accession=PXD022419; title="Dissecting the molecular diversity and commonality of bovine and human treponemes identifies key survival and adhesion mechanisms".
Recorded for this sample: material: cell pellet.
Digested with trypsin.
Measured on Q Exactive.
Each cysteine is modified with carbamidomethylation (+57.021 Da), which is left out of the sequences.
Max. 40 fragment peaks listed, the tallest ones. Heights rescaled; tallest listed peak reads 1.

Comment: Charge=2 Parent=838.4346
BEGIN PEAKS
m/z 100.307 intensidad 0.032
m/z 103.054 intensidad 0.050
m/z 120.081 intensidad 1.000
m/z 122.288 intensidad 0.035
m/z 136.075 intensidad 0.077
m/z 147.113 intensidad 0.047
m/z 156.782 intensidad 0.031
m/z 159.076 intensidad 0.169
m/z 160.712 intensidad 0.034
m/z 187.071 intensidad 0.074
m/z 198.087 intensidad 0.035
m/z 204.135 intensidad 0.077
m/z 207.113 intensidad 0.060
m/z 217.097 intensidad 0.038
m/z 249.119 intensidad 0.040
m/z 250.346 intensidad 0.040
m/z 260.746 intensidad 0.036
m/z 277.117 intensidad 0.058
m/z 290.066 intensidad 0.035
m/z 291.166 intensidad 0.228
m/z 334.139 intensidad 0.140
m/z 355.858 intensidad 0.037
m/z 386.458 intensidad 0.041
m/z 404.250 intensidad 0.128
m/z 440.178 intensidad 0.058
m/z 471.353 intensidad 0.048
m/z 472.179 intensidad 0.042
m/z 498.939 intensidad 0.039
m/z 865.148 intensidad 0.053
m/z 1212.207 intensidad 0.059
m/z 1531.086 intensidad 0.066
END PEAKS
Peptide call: DAFSSVFEYLILSGK, 90%
Modifications: none
Molecular formula: C79H118N16O24
Matched intensity: 71%
Bonds covered: 6 of 14
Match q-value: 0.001
Protein match: Phosphoenolpyruvate-protein phosphotransferase (ptsP, A0A0B7H0V0)
Location: 136-150
Residues the ladder does not order: D1-A2, S4-I11
Fragment annotation:
BEGIN PEAKS
m/z 100.307 intensidad 0.032 [none]
m/z 103.054 intensidad 0.050 [none]
m/z 120.081 intensidad 1.000 [immonium F]
m/z 122.288 intensidad 0.035 [none]
m/z 136.075 intensidad 0.077 [immonium Y]
m/z 147.113 intensidad 0.047 [y1]
m/z 156.782 intensidad 0.031 [none]
m/z 159.076 intensidad 0.169 [a2]
m/z 160.712 intensidad 0.034 [none]
m/z 187.071 intensidad 0.074 [b2]
m/z 198.087 intensidad 0.035 [none]
m/z 204.135 intensidad 0.077 [y2]
m/z 207.113 intensidad 0.060 [none]
m/z 217.097 intensidad 0.038 [none]
m/z 249.119 intensidad 0.040 [none]
m/z 250.346 intensidad 0.040 [none]
m/z 260.746 intensidad 0.036 [none]
m/z 277.117 intensidad 0.058 [FE internal]
m/z 290.066 intensidad 0.035 [none]
m/z 291.166 intensidad 0.228 [y3]
m/z 334.139 intensidad 0.140 [b3]
m/z 355.858 intensidad 0.037 [none]
m/z 386.458 intensidad 0.041 [none]
m/z 404.250 intensidad 0.128 [y4]
m/z 440.178 intensidad 0.058 [FEY internal]
m/z 471.353 intensidad 0.048 [none]
m/z 472.179 intensidad 0.042 [none]
m/z 498.939 intensidad 0.039 [none]
m/z 865.148 intensidad 0.053 [none]
m/z 1212.207 intensidad 0.059 [none]
m/z 1531.086 intensidad 0.066 [none]
END PEAKS